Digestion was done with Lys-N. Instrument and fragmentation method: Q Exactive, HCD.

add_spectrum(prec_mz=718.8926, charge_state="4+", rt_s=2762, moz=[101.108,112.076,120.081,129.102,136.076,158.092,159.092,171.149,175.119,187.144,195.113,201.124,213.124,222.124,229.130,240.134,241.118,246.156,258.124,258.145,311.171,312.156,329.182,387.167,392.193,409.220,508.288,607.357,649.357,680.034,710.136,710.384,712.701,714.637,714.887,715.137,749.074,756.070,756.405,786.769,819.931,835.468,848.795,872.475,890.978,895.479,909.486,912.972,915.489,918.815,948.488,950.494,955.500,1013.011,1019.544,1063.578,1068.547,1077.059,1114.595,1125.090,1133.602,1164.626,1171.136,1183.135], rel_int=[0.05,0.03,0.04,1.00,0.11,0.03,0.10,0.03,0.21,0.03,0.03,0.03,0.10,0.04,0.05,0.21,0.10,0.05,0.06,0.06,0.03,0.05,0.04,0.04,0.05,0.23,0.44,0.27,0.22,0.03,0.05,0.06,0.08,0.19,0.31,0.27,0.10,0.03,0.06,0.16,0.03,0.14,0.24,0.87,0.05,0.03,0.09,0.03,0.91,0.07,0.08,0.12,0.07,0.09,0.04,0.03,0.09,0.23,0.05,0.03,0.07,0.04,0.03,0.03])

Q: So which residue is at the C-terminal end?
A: That is arginine (R).

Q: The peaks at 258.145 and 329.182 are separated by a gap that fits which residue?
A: Measured gap 71.037 versus residue mass 71.037: a match to alanine (A).

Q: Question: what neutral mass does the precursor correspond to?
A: The expression (m/z − 1.00728) × 4 evaluates to 2871.541 Da.

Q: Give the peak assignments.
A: 915.489: y24^3+; 872.475: y23^3+; 508.288: y4; 714.887: precursor-17^4+ isotope; 715.137: precursor-17^4+ 2nd isotope; 607.357: y5; 848.795: y22^3+; 409.220: y3; 1077.059: b19^2+; 649.357: y17^3+; 175.119: y1; 240.134: b2-18; 714.637: precursor-17^4+; 786.769: y21^3+; 835.468: y7; 950.494: y8; 136.076: imm Y; 241.118: b2-17; 159.092: imm W; 749.074: y20^3+; 1068.547: b19-17^2+; 909.486: b8-18; 1133.602: b20^2+; 258.145: b2; 756.405: b20^3+ isotope; 258.124: internal-AW; 101.108: a1; 392.193: y3-17; 229.130: y2-17; 312.156: b3-17; 1114.595: y20-17^2+; 246.156: y2; 329.182: b3; 1019.544: b18^2+; 387.167: internal-EAW; 1164.626: y10; 158.092: y1-17; 1063.578: y9; 756.070: b20^3+; 1171.136: y21-17^2+; 680.034: b18^3+; 895.479: y16^2+; 201.124: internal-VT; 1183.135: b21^2+; 1125.090: b20-17^2+; 311.171: b3-18

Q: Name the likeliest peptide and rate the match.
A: KEAWLAIDRQGRGQVTIDDLVVYAR (99%)

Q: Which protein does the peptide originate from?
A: EF-hand domain-containing protein (A0A1I8GCD0), residues 5 to 29.

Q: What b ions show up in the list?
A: b2, b3, b18, b19, b20 and b21.

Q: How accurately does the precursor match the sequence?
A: The calculated m/z comes out at 718.8912, for an error of +2.0 ppm.

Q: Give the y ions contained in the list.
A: y1, y2, y3, y4, y5, y7, y8, y9, y10, y16, y17, y20, y21, y22, y23 and y24.